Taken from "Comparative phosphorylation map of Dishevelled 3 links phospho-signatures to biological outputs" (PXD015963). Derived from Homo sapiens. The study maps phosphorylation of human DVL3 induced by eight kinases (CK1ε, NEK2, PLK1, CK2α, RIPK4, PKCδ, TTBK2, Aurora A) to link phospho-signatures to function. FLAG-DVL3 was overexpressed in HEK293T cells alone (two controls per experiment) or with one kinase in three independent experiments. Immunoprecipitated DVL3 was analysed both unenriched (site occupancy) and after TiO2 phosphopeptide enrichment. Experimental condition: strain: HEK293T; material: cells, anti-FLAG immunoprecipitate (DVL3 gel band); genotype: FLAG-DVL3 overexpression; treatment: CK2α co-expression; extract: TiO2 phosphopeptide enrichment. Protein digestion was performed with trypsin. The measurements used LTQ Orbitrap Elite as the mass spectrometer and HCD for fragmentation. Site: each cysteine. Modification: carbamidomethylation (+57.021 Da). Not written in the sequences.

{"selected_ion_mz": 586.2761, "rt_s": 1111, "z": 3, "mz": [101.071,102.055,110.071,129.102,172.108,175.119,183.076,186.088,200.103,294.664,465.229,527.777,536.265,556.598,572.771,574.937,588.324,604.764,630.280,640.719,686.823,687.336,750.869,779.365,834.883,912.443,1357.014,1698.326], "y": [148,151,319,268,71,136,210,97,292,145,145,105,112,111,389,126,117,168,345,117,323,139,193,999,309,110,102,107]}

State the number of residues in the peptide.
Number of residues: 15.

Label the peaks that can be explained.
101.07: immonium Q
102.06: immonium E
172.11: a2
175.12: y1
183.08: b2-NH3
186.09: internal-QG
200.10: b2
294.66: y4 2+
465.23: y7 2+
572.77: y9 2+
588.32: y4
630.28: y10 2+
686.82: y11 2+
750.87: y12 2+
779.37: y13 2+
834.88: y14-NH3 2+

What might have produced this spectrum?
AQGQLDSQPEDQRER
Reliability: very high
Could also be: none close

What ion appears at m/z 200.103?
Identity of m/z 200.103: b2 - the first 2 residues (AQ), charge 1+.

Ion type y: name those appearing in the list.
y1, y4, y7, y9, y10, y11, y12 and y13.